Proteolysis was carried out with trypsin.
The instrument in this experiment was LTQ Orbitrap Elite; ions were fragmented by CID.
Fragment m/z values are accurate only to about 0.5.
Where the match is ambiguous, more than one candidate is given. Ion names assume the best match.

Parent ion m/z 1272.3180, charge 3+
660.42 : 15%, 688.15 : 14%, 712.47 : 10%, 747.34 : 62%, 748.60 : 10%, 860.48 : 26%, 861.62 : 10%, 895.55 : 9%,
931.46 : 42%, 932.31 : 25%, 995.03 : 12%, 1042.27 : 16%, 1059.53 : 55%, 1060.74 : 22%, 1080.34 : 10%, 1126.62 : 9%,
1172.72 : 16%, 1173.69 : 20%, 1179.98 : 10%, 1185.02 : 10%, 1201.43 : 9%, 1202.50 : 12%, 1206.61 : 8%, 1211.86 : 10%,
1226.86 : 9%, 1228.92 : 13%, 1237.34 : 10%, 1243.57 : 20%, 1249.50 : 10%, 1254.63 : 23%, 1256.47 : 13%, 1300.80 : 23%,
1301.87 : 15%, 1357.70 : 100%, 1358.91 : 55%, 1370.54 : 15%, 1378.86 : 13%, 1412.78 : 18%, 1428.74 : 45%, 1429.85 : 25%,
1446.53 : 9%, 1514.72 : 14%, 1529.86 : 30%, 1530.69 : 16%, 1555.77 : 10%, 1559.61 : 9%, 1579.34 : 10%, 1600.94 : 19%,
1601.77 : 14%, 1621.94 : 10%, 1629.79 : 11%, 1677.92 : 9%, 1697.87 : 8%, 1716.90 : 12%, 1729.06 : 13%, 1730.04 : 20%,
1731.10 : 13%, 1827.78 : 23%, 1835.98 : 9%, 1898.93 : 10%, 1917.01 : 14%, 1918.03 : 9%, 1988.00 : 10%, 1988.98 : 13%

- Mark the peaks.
  660.42 y7, 747.34 y8 +S, 931.46 y10 +AL, 1059.53 y11 +Q, 1172.72 y12 +I, 1300.80 y14 +GA, 1357.70 y15 +G, 1428.74 y16 +A, 1529.86 y17 +T, 1600.94 y18 +A, 1917.01 y21 +SND, 1988.00 y22 +A, 688.15 b6, 1202.50 b11, 1629.79 b15, 1827.78 b17 +VV, 1898.93 b18 +A, 1378.86 b28^2, 1677.92 b34^2, 1185.02 b23-H2O^2, 860.48 y9 or b8, 1243.57 y13 or y27^2, 932.31 y10 13C, 1301.87 y14 13C, 1429.85 y16 13C, 1530.69 y17 13C, 1601.77 y18 13C, 1918.03 y21 13C, 1988.98 y22 13C

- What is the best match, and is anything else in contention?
  IM[+15.9949]ENALTANNNKIDAVVASNDATAGGAIQALSAQGLSGK [0.99]

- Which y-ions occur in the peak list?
  y7, y8, y10, y11, y12, y14, y15, y16, y17, y18, y21 and y22.

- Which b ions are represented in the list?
  b6, b11, b15, b17, b18, b28 and b34.